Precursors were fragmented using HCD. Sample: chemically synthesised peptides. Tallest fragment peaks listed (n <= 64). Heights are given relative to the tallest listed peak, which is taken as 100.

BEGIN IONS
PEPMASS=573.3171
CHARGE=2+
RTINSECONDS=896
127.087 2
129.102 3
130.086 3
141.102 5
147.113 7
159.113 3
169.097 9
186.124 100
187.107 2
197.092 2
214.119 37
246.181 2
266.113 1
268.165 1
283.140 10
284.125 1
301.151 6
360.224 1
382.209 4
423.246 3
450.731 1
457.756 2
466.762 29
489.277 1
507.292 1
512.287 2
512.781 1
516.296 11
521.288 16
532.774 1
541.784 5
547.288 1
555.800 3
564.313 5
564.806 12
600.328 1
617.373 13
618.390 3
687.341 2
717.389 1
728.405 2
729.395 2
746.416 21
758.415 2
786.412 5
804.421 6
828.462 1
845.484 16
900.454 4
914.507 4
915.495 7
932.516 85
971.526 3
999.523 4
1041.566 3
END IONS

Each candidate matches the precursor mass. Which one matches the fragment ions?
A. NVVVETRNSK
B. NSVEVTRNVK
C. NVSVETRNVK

Candidate C: NVSVETRNVK. The matched b and y ions number 6 for A, 12 for B and 16 for C.

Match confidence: 0.99
Assigned peaks:
mz,ion
186.124,a2
932.516,y8
214.119,b2
466.762,y8^2
746.416,y6
845.484,y7
617.373,y5
564.806,precursor-NH3^2
516.296,y9^2
283.140,b3-H2O
169.097,internal-VS-H2O
147.113,y1
915.495,y8-NH3
301.151,b3
786.412,b7
564.313,precursor-H2O^2
914.507,y8-H2O
999.523,b9
900.454,b8
382.209,b4-H2O
129.102,y1-H2O
130.086,y1-NH3
423.246,y7^2
159.113,internal-VS-CO
971.526,a9
187.107,internal-VS
728.405,y6-H2O
729.395,y6-NH3
457.756,y8-H2O^2
758.415,a7
246.181,y2
197.092,b2-NH3
360.224,y3
828.462,y7-NH3
284.125,b3-NH3
450.731,b8^2
507.292,y9-H2O^2